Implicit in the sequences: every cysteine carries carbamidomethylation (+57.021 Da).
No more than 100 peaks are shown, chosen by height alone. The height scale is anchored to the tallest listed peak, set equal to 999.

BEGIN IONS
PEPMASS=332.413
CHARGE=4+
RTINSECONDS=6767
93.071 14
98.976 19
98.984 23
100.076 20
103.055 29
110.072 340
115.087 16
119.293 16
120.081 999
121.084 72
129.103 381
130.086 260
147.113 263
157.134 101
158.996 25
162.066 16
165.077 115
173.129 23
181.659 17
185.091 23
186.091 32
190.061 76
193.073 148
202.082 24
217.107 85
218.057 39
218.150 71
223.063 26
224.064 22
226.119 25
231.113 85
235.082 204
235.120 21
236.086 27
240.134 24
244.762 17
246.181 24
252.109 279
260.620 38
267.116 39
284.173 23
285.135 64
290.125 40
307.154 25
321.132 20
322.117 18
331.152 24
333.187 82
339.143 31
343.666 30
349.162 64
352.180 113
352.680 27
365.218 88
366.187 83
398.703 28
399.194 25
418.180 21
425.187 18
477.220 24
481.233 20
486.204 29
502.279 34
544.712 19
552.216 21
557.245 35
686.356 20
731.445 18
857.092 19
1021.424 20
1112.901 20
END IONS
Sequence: NHPQFSNHFAK
Chance of being right: 99%
Lower-ranked matches: none in contention
Mods: none; Formula: C60H83N19O16; Calculated monoisotopic mass: 1325.6265 Da; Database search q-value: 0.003; Source protein: Carbonic anhydrase (cynT, O24855); Residues: 139-149; Taxon: Helicobacter pylori; Order taken from the database: N1-H2, S6-N7
Matched peaks: 110.07 Imm-H; 120.08 Imm-F; 121.08 Imm-F isotope; 129.10 y1-H2O; 130.09 y1-NH3; 147.11 y1; 202.08 internal-SN; 218.15 y2; 226.12 internal-PQ; 235.08 b2-NH3; 235.12 y6^3; 236.09 b2-NH3 isotope; 252.11 b2; 285.14 internal-HF; 321.13 internal-SNH-H2O; 339.14 internal-SNH; 343.67 y6-NH3^2; 349.16 b3; 352.18 y6^2; 352.68 y6^2 isotope; 365.22 y3; 477.22 b4; 481.23 y8-NH3^2; 502.28 y4

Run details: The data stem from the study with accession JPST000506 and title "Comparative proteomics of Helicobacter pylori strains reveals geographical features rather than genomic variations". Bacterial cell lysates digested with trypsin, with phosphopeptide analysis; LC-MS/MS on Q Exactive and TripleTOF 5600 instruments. Peptides were produced with trypsin as the protease.